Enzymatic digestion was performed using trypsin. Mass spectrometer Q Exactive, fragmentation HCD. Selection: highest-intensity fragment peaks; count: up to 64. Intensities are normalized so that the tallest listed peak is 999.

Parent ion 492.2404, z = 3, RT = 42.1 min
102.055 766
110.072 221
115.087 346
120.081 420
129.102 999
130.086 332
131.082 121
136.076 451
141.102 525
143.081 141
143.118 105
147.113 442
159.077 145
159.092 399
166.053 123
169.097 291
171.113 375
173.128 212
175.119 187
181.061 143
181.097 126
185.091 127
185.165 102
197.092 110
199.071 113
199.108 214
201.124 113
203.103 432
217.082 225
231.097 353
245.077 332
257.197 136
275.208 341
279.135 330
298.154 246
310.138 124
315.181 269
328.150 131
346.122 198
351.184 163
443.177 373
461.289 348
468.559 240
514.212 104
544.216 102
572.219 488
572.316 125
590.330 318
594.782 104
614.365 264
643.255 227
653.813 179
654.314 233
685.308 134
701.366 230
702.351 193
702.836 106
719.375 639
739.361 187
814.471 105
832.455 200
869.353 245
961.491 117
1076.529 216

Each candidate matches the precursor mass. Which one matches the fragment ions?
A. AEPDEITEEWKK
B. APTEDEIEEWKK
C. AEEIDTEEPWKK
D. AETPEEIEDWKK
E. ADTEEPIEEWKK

B, i.e. APTEDEIEEWKK.

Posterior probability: 99%
Peak identities: {"102.055": "immonium E", "129.102": "y1-H2O+", "130.086": "y1-NH3+", "141.102": "a2+", "147.113": "y1+", "159.092": "immonium W", "169.097": "b2+", "257.197": "y2-H2O+", "275.208": "y2+", "310.138": "int PTE-H2O", "328.150": "int PTE", "346.122": "int TED", "351.184": "y5-H2O++", "443.177": "int PTED", "461.289": "y3+", "468.559": "y11+++", "514.212": "b5+", "572.219": "int PTEDE", "572.316": "y4-H2O+", "590.330": "y4+", "594.782": "y9-NH3++", "643.255": "b6+", "653.813": "y10++", "654.314": "y10++ isotope", "685.308": "int PTEDEI", "701.366": "y5-H2O+", "719.375": "y5+", "832.455": "y6+", "961.491": "y7+", "1076.529": "y8+"}